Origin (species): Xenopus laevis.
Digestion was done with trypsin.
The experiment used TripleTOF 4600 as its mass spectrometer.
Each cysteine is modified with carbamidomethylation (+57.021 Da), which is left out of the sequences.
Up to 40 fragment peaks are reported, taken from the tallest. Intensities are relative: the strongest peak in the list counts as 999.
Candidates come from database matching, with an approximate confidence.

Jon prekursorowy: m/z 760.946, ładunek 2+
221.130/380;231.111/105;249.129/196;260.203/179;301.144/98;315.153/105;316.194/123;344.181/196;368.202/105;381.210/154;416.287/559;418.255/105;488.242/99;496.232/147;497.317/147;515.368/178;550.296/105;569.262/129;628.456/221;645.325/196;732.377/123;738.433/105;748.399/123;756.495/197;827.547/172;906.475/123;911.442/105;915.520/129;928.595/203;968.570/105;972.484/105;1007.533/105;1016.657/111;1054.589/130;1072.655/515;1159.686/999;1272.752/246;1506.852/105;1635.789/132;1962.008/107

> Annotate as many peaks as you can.
260.203: y2; 416.287: y4; 515.368: y5; 628.456: y6; 756.495: y7; 827.547: y8; 928.595: y9; 1072.655: y11; 1159.686: y12; 1272.752: y13; 249.129: b2; 231.111: b2-18; 221.130: a2

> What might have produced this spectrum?
FTISGSTAQLVGVLK
Match probability: 0.99

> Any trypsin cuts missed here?
Count: 0.

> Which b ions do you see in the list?
b2.